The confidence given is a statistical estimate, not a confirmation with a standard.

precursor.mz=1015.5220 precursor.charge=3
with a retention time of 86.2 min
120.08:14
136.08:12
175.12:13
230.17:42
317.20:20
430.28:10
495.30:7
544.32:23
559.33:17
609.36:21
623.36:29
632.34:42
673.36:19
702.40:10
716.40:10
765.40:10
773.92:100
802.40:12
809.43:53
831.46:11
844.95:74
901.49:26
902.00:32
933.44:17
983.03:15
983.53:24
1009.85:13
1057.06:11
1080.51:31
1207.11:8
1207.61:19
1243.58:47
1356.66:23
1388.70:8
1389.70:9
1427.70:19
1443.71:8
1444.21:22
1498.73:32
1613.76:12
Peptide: (tmt)-SISDK(tmt)QQWDAAIYFMEEALQGR
ID confidence: 99%
Modifications: a TMT 6/10/11-plex tag on the N-terminus and a TMT 6/10/11-plex tag on K5; Monoisotopic mass: 3043.5479 Da; Error: -1.2 ppm; Share of listed intensity explained: 89%; Cleavages seen: 17 of 21; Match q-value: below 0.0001; Precursor neutral mass: 3043.544 Da
Peak labels: 175.12 y1, 544.32 y5, 673.36 y6, 802.40 y7, 933.44 y8, 1080.51 y9, 1243.58 y10, 1356.66 y11, 1427.70 y12, 1498.73 y13, 1613.76 y14, 1207.11 y18^2, 317.20 b1, 430.28 b2, 632.34 b4, 495.30 b5^2, 559.33 b6^2, 623.36 b7^2, 716.40 b8^2, 773.92 b9^2, 809.43 b10^2, 844.95 b11^2, 901.49 b12^2, 983.03 b13^2, 765.40 b9-17^2, 1009.85 p-17^3, 120.08 immonium F, 136.08 immonium Y, 230.17 tag ion, 902.00 b12^2+i, 983.53 b13^2+i, 1207.61 y18^2+i

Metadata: The biological material was derived from Mus musculus. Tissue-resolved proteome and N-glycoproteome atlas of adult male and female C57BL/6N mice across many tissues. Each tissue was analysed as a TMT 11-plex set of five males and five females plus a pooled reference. Sample conditions: strain: C57BL/6N; sex: male and female mixed in TMT set. Protease: trypsin. Measured on Orbitrap Exploris 240 (HCD).